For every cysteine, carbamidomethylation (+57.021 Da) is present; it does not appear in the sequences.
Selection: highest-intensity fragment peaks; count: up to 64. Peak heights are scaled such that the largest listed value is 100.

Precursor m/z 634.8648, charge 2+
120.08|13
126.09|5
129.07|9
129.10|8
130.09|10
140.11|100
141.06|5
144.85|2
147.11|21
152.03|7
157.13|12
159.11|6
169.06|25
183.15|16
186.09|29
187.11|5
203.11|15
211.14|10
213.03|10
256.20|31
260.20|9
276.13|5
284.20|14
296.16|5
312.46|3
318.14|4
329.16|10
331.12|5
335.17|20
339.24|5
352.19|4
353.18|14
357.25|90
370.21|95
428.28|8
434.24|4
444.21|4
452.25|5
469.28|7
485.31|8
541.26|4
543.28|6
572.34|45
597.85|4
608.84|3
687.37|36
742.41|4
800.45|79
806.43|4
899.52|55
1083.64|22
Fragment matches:
m/z 370.21: b3
m/z 357.25: y3
m/z 800.45: y8
m/z 899.52: y9
m/z 572.34: y6
m/z 687.37: y7
m/z 256.20: int. K(prop)V-CO
m/z 186.09: b2
m/z 169.06: b2-NH3
m/z 1083.64: y10
m/z 147.11: y1
m/z 183.15: int. PI-CO
m/z 284.20: int. K(prop)V
m/z 353.18: b3-NH3
m/z 211.14: int. PI
m/z 130.09: y1-NH3
m/z 129.07: int. GA
m/z 260.20: y2
m/z 485.31: y5
m/z 129.10: y1-H2O
m/z 428.28: y4
m/z 469.28: b4
m/z 452.25: b4-NH3
m/z 331.12: int. DSGA
m/z 339.24: y3-H2O
m/z 352.19: b3-H2O
First choice: GQK(prop)VLDSGAPIK - 90%
Calculated monoisotopic mass: 1267.7136 Da
Share of listed intensity explained: 72%
Bonds covered: 10 of 11
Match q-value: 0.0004
Precursor neutral mass: 1267.715 Da

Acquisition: In terms of species, the sample is from Mus musculus. Experimental condition: strain: 3T3-L1; material: differentiating adipocyte cells; extract: acetyl-lysine peptide immunoaffinity enrichment. The sample was digested using trypsin. Data were collected on Q Exactive HF.